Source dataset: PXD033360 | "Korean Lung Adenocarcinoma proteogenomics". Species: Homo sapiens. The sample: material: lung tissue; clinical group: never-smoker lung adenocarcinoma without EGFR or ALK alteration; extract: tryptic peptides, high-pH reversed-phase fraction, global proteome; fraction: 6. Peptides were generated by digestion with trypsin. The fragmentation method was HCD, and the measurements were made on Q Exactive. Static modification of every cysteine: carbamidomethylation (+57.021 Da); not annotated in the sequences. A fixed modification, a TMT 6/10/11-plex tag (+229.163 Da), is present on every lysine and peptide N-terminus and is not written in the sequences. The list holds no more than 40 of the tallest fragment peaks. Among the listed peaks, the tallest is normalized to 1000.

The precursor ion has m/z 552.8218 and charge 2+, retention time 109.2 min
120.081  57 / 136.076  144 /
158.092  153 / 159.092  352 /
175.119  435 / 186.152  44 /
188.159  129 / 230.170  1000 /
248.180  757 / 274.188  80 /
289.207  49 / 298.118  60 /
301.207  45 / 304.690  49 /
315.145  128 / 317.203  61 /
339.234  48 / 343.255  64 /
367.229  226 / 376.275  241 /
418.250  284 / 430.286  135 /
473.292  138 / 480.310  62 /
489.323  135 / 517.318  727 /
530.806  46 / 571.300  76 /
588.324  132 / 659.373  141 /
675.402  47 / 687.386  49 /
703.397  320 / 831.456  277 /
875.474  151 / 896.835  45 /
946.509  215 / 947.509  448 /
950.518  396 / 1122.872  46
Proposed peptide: STVWQVR
Confidence in the match: very high
Error: +0.0 ppm
Matched intensity: 52%
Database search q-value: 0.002
Protein match: Dynein axonemal assembly factor 10 (DNAAF10, Q96MX6)
Protein positions: 260-266
Taxon: Homo sapiens
Observed mass: 1103.629 Da
Fragment matches:
* 230.170 = whole tag
* 517.318 = b3
* 175.119 = y1
* 159.092 = imm(W)
* 703.397 = b4
* 418.250 = b2
* 831.456 = b5
* 158.092 = y1-NH3
* 489.323 = a3
* 588.324 = y4
* 274.188 = y2
* 571.300 = y4-NH3
* 317.203 = b1
* 289.207 = a1
* 675.402 = a4